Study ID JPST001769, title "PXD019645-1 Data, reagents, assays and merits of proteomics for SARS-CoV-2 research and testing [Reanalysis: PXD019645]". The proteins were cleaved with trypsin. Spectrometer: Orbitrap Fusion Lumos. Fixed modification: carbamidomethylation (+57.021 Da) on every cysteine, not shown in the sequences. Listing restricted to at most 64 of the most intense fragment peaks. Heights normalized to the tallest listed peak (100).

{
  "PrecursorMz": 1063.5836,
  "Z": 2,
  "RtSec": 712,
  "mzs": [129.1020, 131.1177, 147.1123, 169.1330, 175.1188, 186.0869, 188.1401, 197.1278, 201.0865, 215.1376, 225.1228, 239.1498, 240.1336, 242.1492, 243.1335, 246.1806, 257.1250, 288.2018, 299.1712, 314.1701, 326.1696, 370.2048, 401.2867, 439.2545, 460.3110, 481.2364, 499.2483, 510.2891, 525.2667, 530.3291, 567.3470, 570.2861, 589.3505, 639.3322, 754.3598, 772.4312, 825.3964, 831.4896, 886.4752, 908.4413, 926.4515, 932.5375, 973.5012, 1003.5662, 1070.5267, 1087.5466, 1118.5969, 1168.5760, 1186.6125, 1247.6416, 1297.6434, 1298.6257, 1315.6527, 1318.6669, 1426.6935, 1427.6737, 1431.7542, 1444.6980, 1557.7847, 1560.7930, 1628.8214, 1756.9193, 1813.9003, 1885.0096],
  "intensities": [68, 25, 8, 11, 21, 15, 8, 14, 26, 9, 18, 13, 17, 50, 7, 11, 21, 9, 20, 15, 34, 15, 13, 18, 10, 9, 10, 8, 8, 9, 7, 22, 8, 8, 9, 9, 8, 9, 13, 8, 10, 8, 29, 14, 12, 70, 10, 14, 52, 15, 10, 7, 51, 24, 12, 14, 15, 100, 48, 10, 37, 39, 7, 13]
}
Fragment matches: {"y(1)": 147.1123, "y(2)": 246.1806, "y(4)": 460.3110, "y(5)": 589.3505, "y(7)": 831.4896, "y(8)": 932.5375, "y(9)": 1003.5662, "y(10)": 1118.5969, "y(11)": 1247.6416, "y(12)": 1318.6669, "y(13)": 1431.7542, "y(14)": 1560.7930, "y(16)": 1756.9193, "y(17)": 1885.0096, "b(2)": 242.1492, "y(1)-H2O": 129.1020, "b(2)-NH3": 225.1228, "b(12)-H2O++": 639.3322, "int. PVE": 326.1696, "int. PVEI": 439.2545, "int. PVEIA": 510.2891}
Peptide call: LQKPVEIAEDATLEETLVK (confident)
PTMs: none
Formula: C94H160N22O33
Precursor error: +0.4 ppm
Cleavages seen: 14 of 18
Measured neutral mass: 2125.153 Da
Order taken from the database: L1-Q2, P4-V5, L13-E14, T16-L17
Likely also present: AEIGQAIEEVNSNNQELLR (2+), giving y(1) 175.1188, b(2) 201.0865, y(2) 288.2018, b(3) 314.1701, y(3) 401.2867, b(5) 499.2483, y(4) 530.3291, b(6) 570.2861, y(6) 772.4312, y(7) 886.4752, y(8) 973.5012, y(9) 1087.5466, y(10) 1186.6125, y(11) 1315.6527, y(12) 1444.6980, y(13) 1557.7847, y(14) 1628.8214, y(16) 1813.9003